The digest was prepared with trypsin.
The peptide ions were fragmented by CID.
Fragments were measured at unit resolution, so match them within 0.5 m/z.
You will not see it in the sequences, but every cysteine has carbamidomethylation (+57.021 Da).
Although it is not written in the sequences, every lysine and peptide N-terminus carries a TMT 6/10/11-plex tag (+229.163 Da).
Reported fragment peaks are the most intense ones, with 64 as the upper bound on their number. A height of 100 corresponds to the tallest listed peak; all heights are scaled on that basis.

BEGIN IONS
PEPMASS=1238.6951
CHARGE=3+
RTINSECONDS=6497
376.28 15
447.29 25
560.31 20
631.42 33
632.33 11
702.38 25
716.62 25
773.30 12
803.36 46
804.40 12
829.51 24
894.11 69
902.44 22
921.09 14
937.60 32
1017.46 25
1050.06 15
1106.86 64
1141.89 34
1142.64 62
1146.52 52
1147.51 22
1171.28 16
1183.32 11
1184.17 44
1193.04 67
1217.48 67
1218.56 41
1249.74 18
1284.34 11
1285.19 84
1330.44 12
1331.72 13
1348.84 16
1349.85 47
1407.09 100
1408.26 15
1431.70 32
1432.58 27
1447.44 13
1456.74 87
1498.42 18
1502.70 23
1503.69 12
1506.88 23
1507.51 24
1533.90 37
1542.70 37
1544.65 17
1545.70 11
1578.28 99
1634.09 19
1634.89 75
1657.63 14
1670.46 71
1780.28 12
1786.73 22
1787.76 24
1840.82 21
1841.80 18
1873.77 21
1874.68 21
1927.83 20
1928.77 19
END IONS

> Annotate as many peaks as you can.
376.28: y1 | 447.29: y2 | 560.31: y3 | 631.42: y4 | 702.38: y5 | 803.36: y6 | 902.44: y7 | 1017.46: y8 | 1146.52: y9 | 1217.48: y10 | 1502.70: y13 | 1840.82: y16 | 921.09: y16(2+) | 1927.83: y17 | 1507.51: y28(2+) | 1544.65: b13 | 773.30: b13(2+) | 829.51: b14(2+) | 1786.73: b15 | 894.11: b15(2+) | 1873.77: b16 | 937.60: b16(2+) | 1050.06: b18(2+) | 1106.86: b19(2+) | 1193.04: b21(2+) | 1285.19: b23(2+) | 1407.09: b25(2+) | 1456.74: b26(2+) | 1506.88: b27(2+) | 1542.70: b28(2+) | 1578.28: b29(2+) | 1634.09: b30(2+) | 716.62: b12(2+) or y12(2+) | 1141.89: y20(2+) or b20(2+) | 1431.70: y12 or b12 | 632.33: y4 isotope | 804.40: y6 isotope | 1147.51: y9 isotope | 1218.56: y10 isotope | 1503.69: y13 isotope | 1545.70: b13 isotope | 1787.76: b15 isotope | 1841.80: y16 isotope | 1874.68: b16 isotope | 1928.77: y17 isotope

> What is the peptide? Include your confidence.
- RLSNVSSSGSINLLESPQLATLAEDVTAALAK: 99%

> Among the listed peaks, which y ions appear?
y1, y2, y3, y4, y5, y6, y7, y8, y9, y10, y13, y16, y17 and y28.

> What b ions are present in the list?
b13, b14, b15, b16, b18, b19, b21, b23, b25, b26, b27, b28, b29 and b30.

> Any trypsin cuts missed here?
Missed sites: 1, after R1.

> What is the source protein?
Microtubule-associated protein 2 (Map2, P20357), residues 1794 to 1825.